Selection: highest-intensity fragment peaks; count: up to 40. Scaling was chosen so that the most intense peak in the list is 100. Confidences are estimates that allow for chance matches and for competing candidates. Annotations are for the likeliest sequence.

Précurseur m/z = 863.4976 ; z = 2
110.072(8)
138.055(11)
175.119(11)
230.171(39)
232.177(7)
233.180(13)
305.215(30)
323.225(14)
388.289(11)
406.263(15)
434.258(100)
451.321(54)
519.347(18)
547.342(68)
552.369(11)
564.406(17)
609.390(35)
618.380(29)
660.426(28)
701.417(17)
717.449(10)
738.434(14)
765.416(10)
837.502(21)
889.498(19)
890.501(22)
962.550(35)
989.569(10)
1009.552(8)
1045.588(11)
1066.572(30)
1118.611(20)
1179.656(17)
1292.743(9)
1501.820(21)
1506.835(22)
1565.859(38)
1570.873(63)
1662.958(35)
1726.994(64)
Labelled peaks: 451.321 -> y1; 552.369 -> y2; 609.390 -> y3; 738.434 -> y4; 837.502 -> y5; 1009.552 -> y7; 1066.572 -> y8; 1179.656 -> y9; 1292.743 -> y10; 434.258 -> b1; 547.342 -> b2; 660.426 -> b3; 717.449 -> b4; 889.498 -> b6; 406.263 -> a1; 519.347 -> a2; 305.215 -> intact tag
Ranking:
1. (tmtpro)-EIIGGDVEGTK(tmtpro) (prob. 99%)
Formula: C63[13C]14H130N14[15N]4O25
Monoisotopic mass: 1724.9806 Da
Bond coverage: 9 of 10
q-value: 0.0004
Source protein: Xin actin-binding repeat-containing protein 2 (XIRP2, A4UGR9)
Location: 1604-1614
Neutral mass: 1724.981 Da
Order not fixed by the main ion series: G5-D6

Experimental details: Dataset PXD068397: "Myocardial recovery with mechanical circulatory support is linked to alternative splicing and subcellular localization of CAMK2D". organism=Homo sapiens. Digestion enzyme: trypsin. Measured on Q Exactive HF-X. Charge deconvolution was applied to those fragments whose charge was readable.